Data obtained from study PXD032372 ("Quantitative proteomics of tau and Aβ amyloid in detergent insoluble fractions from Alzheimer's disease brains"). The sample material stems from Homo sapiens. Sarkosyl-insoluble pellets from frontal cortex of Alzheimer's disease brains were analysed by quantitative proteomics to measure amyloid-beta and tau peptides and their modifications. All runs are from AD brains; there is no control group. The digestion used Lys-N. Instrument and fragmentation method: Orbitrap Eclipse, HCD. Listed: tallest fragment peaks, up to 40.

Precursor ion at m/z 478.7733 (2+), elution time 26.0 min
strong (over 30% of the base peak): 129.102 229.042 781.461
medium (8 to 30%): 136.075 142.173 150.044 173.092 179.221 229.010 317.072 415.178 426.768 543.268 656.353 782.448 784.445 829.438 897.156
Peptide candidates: {"KLEGDLKGP": "45%", "KIEGDLKGP": "45%"}
Fragment assignments, assuming the first: y2 173.09, b5 543.27, b6 656.35, b7 784.45